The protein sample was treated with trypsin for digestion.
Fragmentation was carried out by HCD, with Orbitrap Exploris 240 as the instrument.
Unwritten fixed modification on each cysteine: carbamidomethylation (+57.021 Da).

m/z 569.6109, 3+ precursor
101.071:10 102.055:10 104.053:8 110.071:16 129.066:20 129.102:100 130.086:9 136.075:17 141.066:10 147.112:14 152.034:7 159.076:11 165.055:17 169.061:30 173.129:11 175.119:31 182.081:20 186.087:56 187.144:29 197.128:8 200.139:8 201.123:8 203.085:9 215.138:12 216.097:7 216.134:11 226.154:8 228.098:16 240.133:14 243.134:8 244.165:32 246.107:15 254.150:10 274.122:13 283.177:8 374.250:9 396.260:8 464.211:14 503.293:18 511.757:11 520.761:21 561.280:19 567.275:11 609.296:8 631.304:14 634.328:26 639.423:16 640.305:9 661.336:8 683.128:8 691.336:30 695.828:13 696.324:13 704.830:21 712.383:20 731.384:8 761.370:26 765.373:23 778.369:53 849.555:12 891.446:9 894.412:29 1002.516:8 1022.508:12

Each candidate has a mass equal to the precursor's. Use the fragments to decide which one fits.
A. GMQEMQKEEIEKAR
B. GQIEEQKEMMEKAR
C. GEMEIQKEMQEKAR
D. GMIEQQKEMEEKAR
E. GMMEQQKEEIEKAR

Answer B: GQIEEQKEMMEKAR. Matched b and y ions per candidate: 3 for A, 12 for B, 4 for C, 3 for D and 3 for E.

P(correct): 99%
Annotation: b2 (186.09); y1 (175.12); b2-NH3 (169.06); y7 (894.41); y5 (634.33); y12++ (761.37); y6 (765.37); y11++ (704.83); y4 (503.29); y10-H2O++ (631.30); y11-NH3++ (696.32); y11-H2O++ (695.83); y8 (1022.51); y9-NH3++ (567.28); y8++ (511.76); immonium Q (101.07); immonium E (102.06); y3 (374.25); y10++ (640.31); immonium M (104.05)